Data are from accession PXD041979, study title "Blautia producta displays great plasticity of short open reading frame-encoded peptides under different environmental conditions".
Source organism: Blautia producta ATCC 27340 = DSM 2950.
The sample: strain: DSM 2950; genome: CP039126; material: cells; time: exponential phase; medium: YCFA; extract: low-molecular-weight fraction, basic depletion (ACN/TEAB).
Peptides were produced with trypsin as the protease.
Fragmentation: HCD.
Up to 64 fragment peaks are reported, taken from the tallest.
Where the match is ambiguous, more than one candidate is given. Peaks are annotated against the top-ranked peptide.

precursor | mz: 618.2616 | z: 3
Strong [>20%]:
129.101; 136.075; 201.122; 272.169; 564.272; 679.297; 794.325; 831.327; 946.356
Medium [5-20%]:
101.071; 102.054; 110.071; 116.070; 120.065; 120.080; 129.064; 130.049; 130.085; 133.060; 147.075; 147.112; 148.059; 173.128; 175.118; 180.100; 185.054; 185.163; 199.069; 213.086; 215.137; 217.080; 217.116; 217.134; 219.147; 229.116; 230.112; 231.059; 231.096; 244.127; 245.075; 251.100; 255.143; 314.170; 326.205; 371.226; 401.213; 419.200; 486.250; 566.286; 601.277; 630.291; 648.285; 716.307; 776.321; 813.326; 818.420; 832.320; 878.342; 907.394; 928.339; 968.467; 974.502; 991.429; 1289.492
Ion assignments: b8+ 946.36 | y6+ 794.33 | y2+ 272.17 | y5+ 679.30 | y4+ 564.27 | imm Y 136.08 | int. DL-CO 201.12 | b7+ 831.33 | imm E 102.05 | y3+ 401.21 | int. DL 229.12 | y1+ 175.12 | b6+ 716.31 | y6-H2O+ 776.32 | y2-NH3+ 255.14 | b4+ 486.25 | b3+ 371.23 | b5+ 601.28 | int. ED 245.08 | int. DD 231.06 | b8-H2O+ 928.34 | b7-H2O+ 813.33 | b11+ 1289.49 | int. ED-CO 217.08
Sequence: KLEDDDDDLDDYEPR (99%)
Elemental formula: C76H113N19O35
Calculated monoisotopic mass: 1851.7646 Da
Precursor mass error: -0.9 ppm
Cleavages seen: 12 of 14
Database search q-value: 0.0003
Protein match: Cell division protein SepF (sepF, A0ABX6J765)